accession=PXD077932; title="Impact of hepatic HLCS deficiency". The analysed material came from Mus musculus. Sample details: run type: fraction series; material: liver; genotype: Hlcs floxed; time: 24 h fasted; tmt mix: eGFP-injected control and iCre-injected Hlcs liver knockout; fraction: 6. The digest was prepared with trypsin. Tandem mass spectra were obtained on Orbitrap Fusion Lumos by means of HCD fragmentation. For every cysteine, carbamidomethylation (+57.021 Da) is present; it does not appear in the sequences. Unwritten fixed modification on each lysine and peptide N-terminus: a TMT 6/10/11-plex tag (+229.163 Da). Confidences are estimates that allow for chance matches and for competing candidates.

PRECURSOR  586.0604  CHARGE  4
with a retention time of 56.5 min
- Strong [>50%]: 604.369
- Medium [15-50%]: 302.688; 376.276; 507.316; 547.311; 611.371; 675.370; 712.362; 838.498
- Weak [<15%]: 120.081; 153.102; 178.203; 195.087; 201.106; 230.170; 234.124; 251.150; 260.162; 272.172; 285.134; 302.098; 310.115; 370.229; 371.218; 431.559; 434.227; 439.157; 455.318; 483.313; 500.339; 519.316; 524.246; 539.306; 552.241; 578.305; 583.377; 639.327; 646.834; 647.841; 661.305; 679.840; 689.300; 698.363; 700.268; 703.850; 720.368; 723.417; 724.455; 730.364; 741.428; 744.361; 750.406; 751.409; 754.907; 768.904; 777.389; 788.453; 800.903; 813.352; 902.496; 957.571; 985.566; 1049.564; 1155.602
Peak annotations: 376.276 y1 +K | 507.316 y2 +M | 604.369 y3 +P | 302.688 y3^2 | 741.428 y4 +H | 371.218 y4^2 | 1155.602 y8 | 578.305 y8^2 | 646.834 y9^2 +H | 431.559 y9^3 | 720.368 y10^2 +F | 777.389 y11^2 +N | 434.227 b2 +M(+15.99)G | 547.311 b3 +L | 675.370 b4 +Q | 788.453 b5 +I | 902.496 b6 +N | 1049.564 b7 +F | 679.840 b10^2 +HGD | 744.361 b11^2 +E | 800.903 b12^2 +L | 723.417 y4-H2O | 370.229 b2-CH4SO | 483.313 b3-CH4SO | 611.371 b4-CH4SO | 724.455 b5-CH4SO | 838.498 b6-CH4SO | 985.566 b7-CH4SO | 519.316 a3 | 195.087 int. HG | 251.150 int. LH | 285.134 int. FH | 302.098 int. GDE | 310.115 int. HGD | 439.157 int. HGDE | 120.081 imm. F | 230.170 intact tag
Peptide call: M(+15.99)GLQINFHGDELHPMK
Assignment confidence: 0.99
Runners-up: none close
Formula: C98[13C]8H167N25[15N]2O28S2 | Precursor mass error: +0.0 ppm | Share of listed intensity explained: 76% | Protein: Probable imidazolonepropionase (Amdhd1, Q9DBA8) | Species: Mus musculus